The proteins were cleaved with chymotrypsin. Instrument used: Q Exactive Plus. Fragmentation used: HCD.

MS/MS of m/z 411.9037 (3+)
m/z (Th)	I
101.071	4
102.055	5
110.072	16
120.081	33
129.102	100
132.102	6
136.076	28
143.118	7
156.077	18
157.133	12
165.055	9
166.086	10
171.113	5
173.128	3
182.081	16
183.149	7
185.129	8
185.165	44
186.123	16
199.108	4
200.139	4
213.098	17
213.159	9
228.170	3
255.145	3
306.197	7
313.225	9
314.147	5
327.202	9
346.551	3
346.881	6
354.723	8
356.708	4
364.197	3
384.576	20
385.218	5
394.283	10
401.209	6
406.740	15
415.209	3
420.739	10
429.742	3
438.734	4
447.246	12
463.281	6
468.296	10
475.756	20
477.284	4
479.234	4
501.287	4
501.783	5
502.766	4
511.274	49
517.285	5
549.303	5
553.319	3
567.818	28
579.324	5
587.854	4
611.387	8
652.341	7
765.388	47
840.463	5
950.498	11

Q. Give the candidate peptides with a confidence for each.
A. VLAGKGERQLY (0.99)

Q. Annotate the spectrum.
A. 182.081: y1; 579.324: y4; 765.388: y6; 447.246: y7++; 950.498: y8; 475.756: y8++; 511.274: y9++; 567.818: y10++; 213.159: b2; 438.734: y7-NH3++; 502.766: y9-NH3++; 185.165: a2; 101.071: Imm-Q; 102.055: Imm-E; 136.076: Imm-Y

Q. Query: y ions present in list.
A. y1, y4, y6, y7, y8, y9 and y10.

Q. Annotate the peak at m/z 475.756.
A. For m/z 475.756, the assignment is y8++: the last 8 residues (GKGERQLY), charge 2+.

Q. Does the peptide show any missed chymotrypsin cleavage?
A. 2 skipped, after L2 and L10.

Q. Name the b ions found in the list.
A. b2.